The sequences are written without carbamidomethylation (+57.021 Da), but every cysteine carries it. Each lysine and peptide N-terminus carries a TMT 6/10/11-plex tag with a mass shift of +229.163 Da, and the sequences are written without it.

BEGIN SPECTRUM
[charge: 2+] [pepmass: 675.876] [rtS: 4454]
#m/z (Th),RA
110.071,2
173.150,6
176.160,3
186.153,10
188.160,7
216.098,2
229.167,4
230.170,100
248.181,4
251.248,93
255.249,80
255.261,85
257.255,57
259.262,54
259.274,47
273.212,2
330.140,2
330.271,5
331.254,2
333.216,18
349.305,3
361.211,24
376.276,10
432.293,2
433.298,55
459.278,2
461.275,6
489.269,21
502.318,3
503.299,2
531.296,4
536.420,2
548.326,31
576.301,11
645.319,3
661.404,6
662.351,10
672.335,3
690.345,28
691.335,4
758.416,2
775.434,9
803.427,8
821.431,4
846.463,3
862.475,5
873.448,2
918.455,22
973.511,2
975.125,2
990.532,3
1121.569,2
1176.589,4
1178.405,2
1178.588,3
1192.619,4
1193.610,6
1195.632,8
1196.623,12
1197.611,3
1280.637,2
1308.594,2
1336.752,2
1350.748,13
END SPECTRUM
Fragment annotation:
- y(1) +K, 376.276
- y(2) +G, 433.298
- y(3) +N[Deamidated], 548.326
- y(4) +I, 661.404
- y(6) +SN, 862.475
- y(7) +Q, 990.532
- b(1) +M, 361.211
- b(2) +Q, 489.269
- b(3) +S, 576.301
- b(4) +N, 690.345
- b(5) +I, 803.427
- b(6) +N[Deamidated], 918.455
- y(3)-NH3, 531.296
- y(7)-NH3, 973.511
- b(4)-H2O, 672.335
- a(1), 333.216
- a(2), 461.275
- a(4), 662.351
- a(5), 775.434
- precursor, 1350.748
- int(QSN), 330.140
- intact tag, 230.170
Best match: MQSNIN[Deamidated]GK
Estimated confidence: firm, 99%
Competing matches: -
Modifications: deamidation on N6
Formula: C51[13C]8H101N13[15N]2O18S
Calculated monoisotopic mass: 1349.7379 Da
Matched intensity: 42%
Organism: Mytilus galloprovincialis
Precursor neutral mass: 1349.737 Da

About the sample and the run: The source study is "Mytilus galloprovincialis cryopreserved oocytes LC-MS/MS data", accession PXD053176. The sample material stems from Mytilus galloprovincialis. The sample: material: oocytes; multiplexed conditions: seawater control, DMSO 1.5 M, ethylene glycol 1.5 M, each cryoprotectant with flash freezing or monitored slow freezing; fraction: 4. Digestion enzyme: trypsin. The instrument used was LTQ Orbitrap Elite.